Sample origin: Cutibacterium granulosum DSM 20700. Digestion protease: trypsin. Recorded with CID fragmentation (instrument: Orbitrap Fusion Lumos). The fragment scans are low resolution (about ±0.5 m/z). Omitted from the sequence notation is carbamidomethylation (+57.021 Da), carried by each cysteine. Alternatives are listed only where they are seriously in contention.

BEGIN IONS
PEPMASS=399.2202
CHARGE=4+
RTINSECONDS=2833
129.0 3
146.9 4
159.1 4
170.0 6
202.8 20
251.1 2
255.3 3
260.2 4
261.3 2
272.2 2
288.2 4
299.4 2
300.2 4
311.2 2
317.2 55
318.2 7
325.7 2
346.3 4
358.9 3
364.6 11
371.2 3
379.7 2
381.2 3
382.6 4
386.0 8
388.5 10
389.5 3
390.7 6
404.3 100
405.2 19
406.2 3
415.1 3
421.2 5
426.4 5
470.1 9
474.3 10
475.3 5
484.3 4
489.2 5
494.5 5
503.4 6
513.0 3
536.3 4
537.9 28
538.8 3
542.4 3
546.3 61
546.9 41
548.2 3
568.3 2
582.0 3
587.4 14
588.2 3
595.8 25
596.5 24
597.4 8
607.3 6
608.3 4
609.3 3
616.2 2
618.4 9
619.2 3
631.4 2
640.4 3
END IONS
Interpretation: WLIHAHAFDVSGIK
Estimated confidence: confident, 99%
Monoisotopic mass: 1592.8463 Da | Error: +3.3 ppm | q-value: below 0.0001 | Organism: Cutibacterium granulosum
Ion assignments: 260.2 [y2], 317.2 [y3], 404.3 [y4], 202.8 [y4++], 503.4 [y5], 618.4 [y6], 470.1 [y13+++], 546.3 [b9++], 364.6 [b9+++], 595.8 [b10++], 405.2 [y4 13C], 619.2 [y6 13C]